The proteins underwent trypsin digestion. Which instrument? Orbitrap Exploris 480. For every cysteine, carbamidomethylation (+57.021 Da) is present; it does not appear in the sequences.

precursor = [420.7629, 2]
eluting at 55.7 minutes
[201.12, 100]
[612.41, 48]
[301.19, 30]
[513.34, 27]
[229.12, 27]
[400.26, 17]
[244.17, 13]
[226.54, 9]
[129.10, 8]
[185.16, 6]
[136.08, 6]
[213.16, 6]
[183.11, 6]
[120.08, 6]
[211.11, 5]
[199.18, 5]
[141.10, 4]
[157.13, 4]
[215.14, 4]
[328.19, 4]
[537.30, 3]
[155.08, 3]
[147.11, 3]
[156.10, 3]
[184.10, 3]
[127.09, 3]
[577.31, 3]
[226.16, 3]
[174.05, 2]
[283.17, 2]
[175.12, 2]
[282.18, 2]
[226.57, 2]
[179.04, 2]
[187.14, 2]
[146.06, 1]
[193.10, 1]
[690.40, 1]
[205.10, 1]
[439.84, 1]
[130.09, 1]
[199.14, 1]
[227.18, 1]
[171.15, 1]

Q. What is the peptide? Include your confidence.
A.
1. DLVLVGPK, near certain, 99%

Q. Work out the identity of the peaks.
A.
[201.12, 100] [a2]
[612.41, 48] [y6]
[301.19, 30] [y3]
[513.34, 27] [y5]
[229.12, 27] [b2]
[400.26, 17] [y4]
[244.17, 13] [y2]
[226.54, 9] [unassigned]
[129.10, 8] [y1-18]
[185.16, 6] [int LV-28]
[136.08, 6] [unassigned]
[213.16, 6] [int LV]
[183.11, 6] [unassigned]
[120.08, 6] [unassigned]
[211.11, 5] [b2-18]
[199.18, 5] [unassigned]
[141.10, 4] [unassigned]
[157.13, 4] [unassigned]
[215.14, 4] [unassigned]
[328.19, 4] [b3]
[537.30, 3] [unassigned]
[155.08, 3] [int GP]
[147.11, 3] [y1]
[156.10, 3] [unassigned]
[184.10, 3] [unassigned]
[127.09, 3] [int GP-28]
[577.31, 3] [unassigned]
[226.16, 3] [y2-18]
[174.05, 2] [unassigned]
[283.17, 2] [y3-18]
[175.12, 2] [unassigned]
[282.18, 2] [unassigned]
[226.57, 2] [unassigned]
[179.04, 2] [unassigned]
[187.14, 2] [unassigned]
[146.06, 1] [unassigned]
[193.10, 1] [unassigned]
[690.40, 1] [unassigned]
[205.10, 1] [unassigned]
[439.84, 1] [unassigned]
[130.09, 1] [y1-17]
[199.14, 1] [unassigned]
[227.18, 1] [unassigned]
[171.15, 1] [unassigned]

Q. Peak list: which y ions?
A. y1, y2, y3, y4, y5 and y6.

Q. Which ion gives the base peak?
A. Ion: a2. m/z: 201.12. Corresponds to the first 2 residues (DL), charge 1+, minus CO.

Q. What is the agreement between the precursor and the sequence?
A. The error is -0.5 ppm, given a calculated m/z of 420.7631.

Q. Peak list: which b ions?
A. b2 and b3.